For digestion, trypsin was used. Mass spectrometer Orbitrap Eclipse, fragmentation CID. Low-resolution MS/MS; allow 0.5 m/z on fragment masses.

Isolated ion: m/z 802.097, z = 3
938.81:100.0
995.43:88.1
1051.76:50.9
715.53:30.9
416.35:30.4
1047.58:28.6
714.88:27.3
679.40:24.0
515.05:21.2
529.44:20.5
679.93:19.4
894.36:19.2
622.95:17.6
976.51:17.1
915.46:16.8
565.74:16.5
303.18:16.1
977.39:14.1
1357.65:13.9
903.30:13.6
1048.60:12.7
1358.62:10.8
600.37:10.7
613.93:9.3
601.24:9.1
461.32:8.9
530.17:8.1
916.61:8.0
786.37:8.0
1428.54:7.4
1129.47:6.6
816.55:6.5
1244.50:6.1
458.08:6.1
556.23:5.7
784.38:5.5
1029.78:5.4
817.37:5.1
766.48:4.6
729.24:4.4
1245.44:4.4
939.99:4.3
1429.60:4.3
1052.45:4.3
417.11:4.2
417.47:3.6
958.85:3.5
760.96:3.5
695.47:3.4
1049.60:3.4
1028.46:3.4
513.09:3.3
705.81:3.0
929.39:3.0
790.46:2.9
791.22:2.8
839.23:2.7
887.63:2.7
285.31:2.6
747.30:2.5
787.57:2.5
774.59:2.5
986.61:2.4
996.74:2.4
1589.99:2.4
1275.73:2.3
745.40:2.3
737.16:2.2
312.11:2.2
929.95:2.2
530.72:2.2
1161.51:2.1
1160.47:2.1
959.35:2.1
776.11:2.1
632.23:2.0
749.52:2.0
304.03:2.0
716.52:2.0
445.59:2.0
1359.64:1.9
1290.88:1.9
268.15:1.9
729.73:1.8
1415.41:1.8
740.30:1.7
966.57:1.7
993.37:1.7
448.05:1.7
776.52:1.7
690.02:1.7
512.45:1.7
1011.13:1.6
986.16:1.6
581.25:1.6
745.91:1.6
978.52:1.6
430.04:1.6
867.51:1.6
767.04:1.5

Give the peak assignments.
y2 (303.18) | y3 (416.35) | y4 (529.44) | y5 (600.37) | y7 (816.55) | y8 (976.51) | y9 (1047.58) | y11 (1275.73) | y13^2 (745.40) | b2 (461.32) | b7 (1028.46) | b9^2 (622.95) | b10 (1357.65) | b10^2 (679.40) | b11^2 (714.88) | b14^2 (903.30) | b15^2 (938.81) | b16^2 (995.43) | b17^2 (1051.76) | b9-H2O^2 (613.93) | y9 M+1 (1048.60) | b10 M+1 (1358.62)

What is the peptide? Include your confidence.
(tmtpro)-GVPDLELTDIAC(cam)SEALLQR
Confidence: 99%
Next best: n/a

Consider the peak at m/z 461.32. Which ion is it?
That's b2 at m/z 461.32, in other words the first 2 residues (GV), charge 1+.